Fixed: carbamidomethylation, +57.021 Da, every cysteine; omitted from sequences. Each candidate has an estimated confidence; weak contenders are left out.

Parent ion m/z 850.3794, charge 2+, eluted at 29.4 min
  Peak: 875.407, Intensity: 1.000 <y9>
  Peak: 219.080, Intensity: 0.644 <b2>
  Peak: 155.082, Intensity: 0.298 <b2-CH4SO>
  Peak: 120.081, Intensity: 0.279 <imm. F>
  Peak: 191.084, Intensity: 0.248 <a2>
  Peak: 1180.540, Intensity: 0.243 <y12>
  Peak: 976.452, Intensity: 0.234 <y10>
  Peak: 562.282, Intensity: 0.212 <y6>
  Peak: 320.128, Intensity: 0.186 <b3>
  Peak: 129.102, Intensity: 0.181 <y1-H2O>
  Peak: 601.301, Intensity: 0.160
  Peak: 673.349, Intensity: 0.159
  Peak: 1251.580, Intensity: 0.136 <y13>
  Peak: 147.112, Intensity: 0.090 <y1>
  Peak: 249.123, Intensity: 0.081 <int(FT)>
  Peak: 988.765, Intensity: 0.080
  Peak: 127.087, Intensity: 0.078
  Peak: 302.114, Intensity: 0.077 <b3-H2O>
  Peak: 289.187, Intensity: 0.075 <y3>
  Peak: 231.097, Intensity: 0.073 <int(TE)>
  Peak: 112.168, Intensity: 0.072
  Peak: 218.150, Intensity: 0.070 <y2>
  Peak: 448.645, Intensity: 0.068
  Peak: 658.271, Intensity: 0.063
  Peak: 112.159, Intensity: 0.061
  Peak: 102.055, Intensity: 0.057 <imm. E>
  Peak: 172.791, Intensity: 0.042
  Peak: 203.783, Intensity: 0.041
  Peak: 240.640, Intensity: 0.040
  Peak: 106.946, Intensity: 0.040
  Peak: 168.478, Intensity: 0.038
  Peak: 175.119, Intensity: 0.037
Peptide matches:
#1 M[Oxidation]ATEAGFTPSEGSEAAK (99%)
Modified residues: oxidation on M1
Molecular formula: C70H110N18O29S
Monoisotopic mass: 1698.7407 Da
Intensity explained: 81%
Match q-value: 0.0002
From protein: Flagellar filament outer layer protein (flaA, S6A3W7)
Order taken from the database: M1-A2, G6-F7, P9-E11, G12-E14

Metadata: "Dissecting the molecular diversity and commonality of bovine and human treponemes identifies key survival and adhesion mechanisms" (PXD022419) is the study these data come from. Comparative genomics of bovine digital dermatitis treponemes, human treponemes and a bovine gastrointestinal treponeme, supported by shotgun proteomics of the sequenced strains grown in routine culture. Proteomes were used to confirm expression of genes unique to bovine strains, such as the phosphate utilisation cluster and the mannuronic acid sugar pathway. Experimental condition: organism: Treponema pedis; material: cell pellet. The enzyme used for digestion was trypsin. Acquisition was done on Q Exactive.